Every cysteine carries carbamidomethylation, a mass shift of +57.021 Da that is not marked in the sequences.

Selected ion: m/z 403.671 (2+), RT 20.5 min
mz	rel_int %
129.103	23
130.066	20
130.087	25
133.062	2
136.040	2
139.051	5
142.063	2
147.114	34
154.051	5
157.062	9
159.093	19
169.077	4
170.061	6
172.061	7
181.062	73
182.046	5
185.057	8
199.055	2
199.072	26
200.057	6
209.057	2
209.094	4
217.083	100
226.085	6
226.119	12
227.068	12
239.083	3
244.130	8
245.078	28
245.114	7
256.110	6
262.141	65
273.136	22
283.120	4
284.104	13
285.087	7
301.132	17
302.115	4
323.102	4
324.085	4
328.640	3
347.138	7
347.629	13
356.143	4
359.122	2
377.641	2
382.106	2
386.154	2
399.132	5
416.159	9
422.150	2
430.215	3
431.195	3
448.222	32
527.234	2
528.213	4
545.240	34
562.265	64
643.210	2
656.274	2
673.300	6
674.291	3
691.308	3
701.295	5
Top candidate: DENWDK
How sure: 0.99
Formula: C34H47N9O14 | Intensity explained: 63% | Cleavages seen: 5 of 5 | Protein: Synapse-associated protein 1 (SYAP1, Q96A49) | Taxon: Homo sapiens
Fragment annotation: y1 at 147.114, y2 at 262.141, y3 at 448.222, y4 at 562.265, y5 at 691.308, b2 at 245.078, b3 at 359.122, y1-H2O at 129.103, y1-NH3 at 130.087, y2-H2O at 244.130, y2-NH3 at 245.114, y3-H2O at 430.215, y3-NH3 at 431.195, y4-NH3 at 545.240, y5-H2O at 673.300, b2-H2O at 227.068, a2 at 217.083, internal-NW-CO at 273.136, internal-NW at 301.132, internal-WD at 302.115, internal-NWD at 416.159, Imm-W at 159.093

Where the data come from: In terms of species, the sample is from Homo sapiens. enzyme=trypsin. Peptide fragmentation: HCD.